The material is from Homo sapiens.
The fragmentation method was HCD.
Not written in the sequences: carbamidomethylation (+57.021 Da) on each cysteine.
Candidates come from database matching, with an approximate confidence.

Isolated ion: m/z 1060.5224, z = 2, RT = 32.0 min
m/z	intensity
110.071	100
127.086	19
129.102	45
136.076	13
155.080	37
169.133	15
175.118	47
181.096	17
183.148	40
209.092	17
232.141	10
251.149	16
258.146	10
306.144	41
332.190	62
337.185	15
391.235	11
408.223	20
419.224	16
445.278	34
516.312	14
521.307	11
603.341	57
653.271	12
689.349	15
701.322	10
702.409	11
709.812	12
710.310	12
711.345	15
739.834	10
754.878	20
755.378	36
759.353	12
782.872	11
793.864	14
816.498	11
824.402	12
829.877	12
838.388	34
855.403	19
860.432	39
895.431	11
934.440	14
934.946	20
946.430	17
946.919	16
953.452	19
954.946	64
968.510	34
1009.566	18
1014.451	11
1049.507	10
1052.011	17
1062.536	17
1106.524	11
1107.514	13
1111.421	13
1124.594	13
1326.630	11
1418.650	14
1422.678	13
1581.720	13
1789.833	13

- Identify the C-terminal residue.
  Lysine, K.

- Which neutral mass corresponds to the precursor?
  From (m/z − 1.00728) × 2 we get 2119.030 Da.

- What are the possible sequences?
  GPVTALCHCN[Deamidated]GHLVSAIGQK [99%]

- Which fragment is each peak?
  immonium H at 110.071, y3 at 332.190, y6 at 603.341, y1-H2O at 129.102, b2 at 155.080, b16++ at 838.388, y4 at 445.278, b5-H2O at 408.223, a2 at 127.086, y10 at 1009.566, parent-NH3++ at 1052.011, int(HL) at 251.149, y13++ at 711.345, b4-H2O at 337.185, b15-H2O++ at 793.864, y5 at 516.312, y14 at 1581.720, y11 at 1124.594, b16-NH3++ at 829.877, b13++ isotope at 710.310, b13++ at 709.812, b14++ at 759.353, b12++ at 653.271, y7 at 702.409, b6-H2O at 521.307, y2-NH3 at 258.146

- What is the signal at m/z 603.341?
  Ion: y6. m/z: 603.341. Corresponds to the last 6 residues (SAIGQK), charge 1+.

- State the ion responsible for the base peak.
  The signal at m/z 110.071 corresponds to immonium H, namely the immonium ion of histidine.